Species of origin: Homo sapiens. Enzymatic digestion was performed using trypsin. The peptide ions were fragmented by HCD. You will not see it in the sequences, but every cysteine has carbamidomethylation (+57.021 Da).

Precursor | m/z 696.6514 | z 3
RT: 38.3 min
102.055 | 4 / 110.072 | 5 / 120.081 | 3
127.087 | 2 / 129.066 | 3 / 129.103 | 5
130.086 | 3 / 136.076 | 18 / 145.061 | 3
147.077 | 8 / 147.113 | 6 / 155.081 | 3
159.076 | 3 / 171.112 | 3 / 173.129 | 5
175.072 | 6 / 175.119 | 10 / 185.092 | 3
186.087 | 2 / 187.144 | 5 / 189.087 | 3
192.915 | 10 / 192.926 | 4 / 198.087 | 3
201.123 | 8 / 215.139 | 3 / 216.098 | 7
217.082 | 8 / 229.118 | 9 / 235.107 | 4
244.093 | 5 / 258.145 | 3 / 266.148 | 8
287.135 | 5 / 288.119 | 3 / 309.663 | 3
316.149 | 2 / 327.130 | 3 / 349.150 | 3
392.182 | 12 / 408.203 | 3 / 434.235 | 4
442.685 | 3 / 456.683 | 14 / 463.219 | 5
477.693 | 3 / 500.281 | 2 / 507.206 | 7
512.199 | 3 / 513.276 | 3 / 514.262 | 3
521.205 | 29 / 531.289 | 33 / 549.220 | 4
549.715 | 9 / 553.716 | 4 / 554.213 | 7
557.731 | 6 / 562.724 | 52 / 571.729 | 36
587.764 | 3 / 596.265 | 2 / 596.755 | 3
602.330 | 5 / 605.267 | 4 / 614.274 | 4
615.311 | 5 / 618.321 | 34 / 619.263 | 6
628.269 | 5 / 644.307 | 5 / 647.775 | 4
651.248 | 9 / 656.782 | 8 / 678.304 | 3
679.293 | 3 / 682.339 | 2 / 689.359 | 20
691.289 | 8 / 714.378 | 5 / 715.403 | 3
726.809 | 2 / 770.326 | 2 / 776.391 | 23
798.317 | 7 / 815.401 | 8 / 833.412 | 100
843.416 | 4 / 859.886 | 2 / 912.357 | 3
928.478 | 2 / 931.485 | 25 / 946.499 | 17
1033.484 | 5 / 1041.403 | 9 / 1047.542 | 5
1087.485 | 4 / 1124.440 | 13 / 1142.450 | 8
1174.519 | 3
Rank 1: SSSDHHFNQ[+0.9840]TIGSASPSTAR, almost certain, 98%
Modified residues: deamidation on Q9
Chemical formula: C85H130N28O34
Cleavages seen: 13 of 19
Species: Homo sapiens
Stretches of unproven order: S3-H6, S17-A19
Peaks accounted for:
y1 175.119
y4 434.235
y5 531.289
y5++ 266.148
y6 618.321
y6++ 309.663
y7 689.359
y8 776.391
y9 833.412
y10 946.499
y11 1047.542
b2 175.072
b6 651.248
b7 798.317
b8 912.357
b8++ 456.683
b9 1041.403
b9++ 521.205
b10 1142.450
b10++ 571.729
b11++ 628.269
b12++ 656.782
y5-H2O 513.276
y5-NH3 514.262
y9-H2O 815.401
y9-H2O++ 408.203
y10-H2O 928.478
b3-H2O 244.093
b9-H2O++ 512.199
b10-H2O 1124.440
b10-H2O++ 562.724
b11-H2O++ 619.263
b12-H2O++ 647.775
b13-H2O++ 691.289
b14-H2O++ 726.809
b15-H2O++ 770.326
a2 147.077
internal GS 145.061
internal SA 159.076
internal IG 171.112
internal SP 185.092
internal TI-CO 187.144
internal ST 189.087
internal GSA-H2O 198.087
internal TI 215.139
internal GSA 216.098
internal IGS 258.145
imm H 110.072
imm F 120.081